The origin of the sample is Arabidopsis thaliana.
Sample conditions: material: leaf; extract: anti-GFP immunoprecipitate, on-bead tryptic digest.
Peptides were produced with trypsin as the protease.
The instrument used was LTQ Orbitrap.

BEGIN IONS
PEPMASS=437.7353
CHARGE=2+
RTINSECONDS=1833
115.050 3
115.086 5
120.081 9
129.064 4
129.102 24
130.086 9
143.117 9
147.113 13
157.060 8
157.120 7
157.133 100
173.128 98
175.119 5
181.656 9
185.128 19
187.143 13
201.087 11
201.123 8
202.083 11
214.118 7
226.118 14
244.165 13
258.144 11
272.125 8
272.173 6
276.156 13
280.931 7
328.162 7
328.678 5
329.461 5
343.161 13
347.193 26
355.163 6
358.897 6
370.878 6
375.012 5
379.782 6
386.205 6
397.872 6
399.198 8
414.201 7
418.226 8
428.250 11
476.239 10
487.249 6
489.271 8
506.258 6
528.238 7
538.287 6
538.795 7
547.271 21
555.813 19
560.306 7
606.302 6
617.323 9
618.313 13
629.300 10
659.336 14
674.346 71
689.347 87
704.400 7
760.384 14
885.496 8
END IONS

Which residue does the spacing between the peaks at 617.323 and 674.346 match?
Taking the difference yields 57.023, in agreement with glycine (G), residue mass 57.021.

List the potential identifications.
SLGGAAAAEK (confidence 99%)

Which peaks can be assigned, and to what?
173.128 -> a2, 674.346 -> y8, 347.193 -> y3, 129.102 -> y1-H2O, 147.113 -> y1, 276.156 -> y2, 343.161 -> int AAAE, 258.144 -> b3, 617.323 -> y7, 130.086 -> y1-NH3, 201.123 -> b2, 272.125 -> int AAE, 418.226 -> y4, 489.271 -> y5, 560.306 -> y6, 214.118 -> int AAA, 386.205 -> b5

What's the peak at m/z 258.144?
What appears at m/z 258.144 is b3, namely the first 3 residues (SLG), charge 1+.

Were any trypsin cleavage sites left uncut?
Missed sites: 0.